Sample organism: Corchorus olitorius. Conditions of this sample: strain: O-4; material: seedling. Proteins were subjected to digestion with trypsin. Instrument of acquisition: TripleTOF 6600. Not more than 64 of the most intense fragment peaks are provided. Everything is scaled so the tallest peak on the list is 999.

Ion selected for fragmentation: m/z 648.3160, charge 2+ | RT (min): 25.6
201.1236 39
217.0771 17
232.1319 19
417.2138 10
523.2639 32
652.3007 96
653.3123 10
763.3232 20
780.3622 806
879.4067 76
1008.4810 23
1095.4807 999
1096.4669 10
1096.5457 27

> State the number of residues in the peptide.
Length: 11 residues.

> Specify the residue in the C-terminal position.
Arginine, R.

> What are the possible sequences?
SISEVQEYQGR
Estimated confidence: 0.99

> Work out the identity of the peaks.
* 232.1319 = y(2)+
* 523.2639 = y(4)+
* 652.3007 = y(5)+
* 780.3622 = y(6)+
* 879.4067 = y(7)+
* 1008.4810 = y(8)+
* 1095.4807 = y(9)+
* 201.1236 = b(2)+
* 417.2138 = b(4)+
* 763.3232 = y(6)-NH3+
* 217.0771 = SE internal
* 653.3123 = y(5)+ iso1
* 1096.4669 = y(9)+ iso1

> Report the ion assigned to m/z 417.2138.
It is b(4)+ at m/z 417.2138: the first 4 residues (SISE), charge 1+.